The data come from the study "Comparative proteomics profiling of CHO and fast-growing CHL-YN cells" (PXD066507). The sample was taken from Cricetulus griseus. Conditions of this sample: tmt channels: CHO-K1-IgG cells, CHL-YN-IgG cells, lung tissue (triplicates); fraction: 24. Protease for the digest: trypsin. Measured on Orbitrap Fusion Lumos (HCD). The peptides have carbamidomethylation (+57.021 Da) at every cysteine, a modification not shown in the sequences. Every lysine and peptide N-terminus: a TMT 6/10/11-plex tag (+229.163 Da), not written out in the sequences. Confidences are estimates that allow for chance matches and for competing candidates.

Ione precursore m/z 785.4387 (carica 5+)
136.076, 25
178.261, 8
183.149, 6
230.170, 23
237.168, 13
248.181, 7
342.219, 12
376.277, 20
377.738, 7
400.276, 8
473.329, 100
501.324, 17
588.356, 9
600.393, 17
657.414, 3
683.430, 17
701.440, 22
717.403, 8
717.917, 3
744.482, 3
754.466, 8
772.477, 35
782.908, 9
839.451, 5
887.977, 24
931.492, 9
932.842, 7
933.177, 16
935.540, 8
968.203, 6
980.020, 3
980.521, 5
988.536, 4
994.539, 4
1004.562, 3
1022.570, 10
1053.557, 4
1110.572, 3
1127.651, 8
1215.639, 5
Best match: GITVTAYSPLGSPNRPWAKPEDPSLLEDPK
Est. probability: 0.90
Close rivals: nothing close
Mods: only the fixed ones
Chemical formula: C170[13C]12H287N40[15N]3O52
Intensity explained: 75%
Bond coverage: 12 of 29
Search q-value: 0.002
Protein's organism: Cricetulus griseus
Observed mass: 3922.157 Da
Assignments: y1 at 376.277; y2 at 473.329; y2 2+ at 237.168; y3 at 588.356; y4 at 717.403; y8 at 1127.651; b2 at 400.276; b3 at 501.324; b4 at 600.393; b5 at 701.440; b6 at 772.477; b7 at 935.540; b8 at 1022.570; b22 3+ at 932.842; b5-H2O at 683.430; b6-H2O at 754.466; b8-H2O at 1004.562; a6 at 744.482; Imm-Y at 136.076; intact tag at 230.170; b22 3+ iso1 at 933.177